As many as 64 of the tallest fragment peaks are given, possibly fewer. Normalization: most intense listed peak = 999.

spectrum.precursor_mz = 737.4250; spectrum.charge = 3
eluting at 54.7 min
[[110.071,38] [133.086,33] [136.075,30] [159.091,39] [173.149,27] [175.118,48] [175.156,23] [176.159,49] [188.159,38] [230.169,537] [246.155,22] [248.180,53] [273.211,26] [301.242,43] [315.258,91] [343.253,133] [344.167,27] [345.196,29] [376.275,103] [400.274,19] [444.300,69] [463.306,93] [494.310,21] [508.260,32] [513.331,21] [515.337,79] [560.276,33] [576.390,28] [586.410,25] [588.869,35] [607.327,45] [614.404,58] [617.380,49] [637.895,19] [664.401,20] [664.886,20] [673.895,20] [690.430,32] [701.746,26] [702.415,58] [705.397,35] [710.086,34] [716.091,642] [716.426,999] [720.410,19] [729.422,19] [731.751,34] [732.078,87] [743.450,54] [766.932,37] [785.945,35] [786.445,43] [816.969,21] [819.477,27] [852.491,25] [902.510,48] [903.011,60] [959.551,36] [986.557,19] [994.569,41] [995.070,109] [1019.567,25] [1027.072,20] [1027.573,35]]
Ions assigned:
m/z 376.275: y1 +K(tmt)
m/z 463.306: y2 +S
m/z 576.390: y3 +I
m/z 690.430: y4 +N
m/z 819.477: y5 +E
m/z 588.869: y6²⁺ +K(tmt)
m/z 343.253: b1 +(tmt)-L
m/z 444.300: b2 +T
m/z 515.337: b3 +A
m/z 614.404: b4 +V
m/z 743.450: b5 +E
m/z 315.258: a1
m/z 586.410: a4
m/z 716.091: p-CH4SO³⁺
m/z 731.751: p-NH3³⁺
m/z 230.169: cleaved tag
m/z 716.426: p-CH4SO³⁺ isotope
Assignment: (tmt)-LTAVEGSM(ox)K(tmt)ENISK(tmt)
How sure: 99%
Modifications: a TMT 6/10/11-plex tag on the N-terminus, oxidation on M8, a TMT 6/10/11-plex tag on K9 and a TMT 6/10/11-plex tag on K14
Calculated mass: 2209.2597 Da
Precursor mass error: -2.9 ppm
Source protein: Enhancer of mRNA-decapping protein 4 (Edc4, Q3UJB9)
Protein's organism: Mus musculus
Order not shown by the fragments: G6-M8

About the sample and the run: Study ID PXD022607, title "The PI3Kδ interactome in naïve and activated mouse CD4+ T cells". Derived from Mus musculus. The sample: material: CD4+ T cell blasts; extract: streptavidin affinity purification; mixed: p110δ-AviTag vs control pull-down, unstimulated vs TCR-stimulated. Proteins were subjected to digestion with trypsin. Run on Q Exactive Plus, fragmented with HCD.